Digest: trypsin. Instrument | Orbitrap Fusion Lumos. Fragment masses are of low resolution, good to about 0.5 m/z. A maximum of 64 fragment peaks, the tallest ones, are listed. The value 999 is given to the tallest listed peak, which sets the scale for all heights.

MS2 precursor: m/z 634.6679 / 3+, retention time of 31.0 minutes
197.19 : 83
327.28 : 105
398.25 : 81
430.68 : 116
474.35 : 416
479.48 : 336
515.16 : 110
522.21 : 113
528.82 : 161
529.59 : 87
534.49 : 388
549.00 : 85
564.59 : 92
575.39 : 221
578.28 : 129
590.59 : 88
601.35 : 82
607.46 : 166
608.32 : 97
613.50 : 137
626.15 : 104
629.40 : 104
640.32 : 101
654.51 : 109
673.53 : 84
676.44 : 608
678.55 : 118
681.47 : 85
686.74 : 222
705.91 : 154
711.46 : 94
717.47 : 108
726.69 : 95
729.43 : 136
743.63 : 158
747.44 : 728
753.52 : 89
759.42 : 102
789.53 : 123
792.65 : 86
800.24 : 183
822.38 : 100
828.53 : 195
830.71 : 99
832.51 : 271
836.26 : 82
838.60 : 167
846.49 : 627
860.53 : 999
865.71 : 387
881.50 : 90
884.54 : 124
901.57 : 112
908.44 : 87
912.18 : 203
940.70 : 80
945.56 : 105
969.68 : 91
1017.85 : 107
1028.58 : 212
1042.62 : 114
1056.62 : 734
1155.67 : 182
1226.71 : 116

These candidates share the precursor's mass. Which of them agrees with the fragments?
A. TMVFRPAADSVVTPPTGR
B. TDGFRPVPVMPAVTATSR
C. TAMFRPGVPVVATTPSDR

Option C. The counts of b and y ions that match are 5 for A, 1 for B and 21 for C.

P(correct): 99%
Assignments: b(8) at 860.53, b(10) at 1056.62, y(7) at 747.44, y(8) at 846.49, y(6) at 676.44, y(4) at 474.35, y(16)^2+ at 865.71, b(9)^2+ at 479.48, a(8) at 832.51, y(5) at 575.39, y(8)-H2O at 828.53, y(15)^2+ at 800.24, b(11) at 1155.67, b(5) at 607.46, b(10)^2+ at 528.82, b(14)-H2O^2+ at 705.91, y(7)-H2O at 729.43, b(12) at 1226.71, y(10) at 1042.62, y(10)^2+ at 522.21, y(9) at 945.56, y(14)^2+ at 726.69, y(17)^3+ at 601.35, b(9)-NH3 at 940.70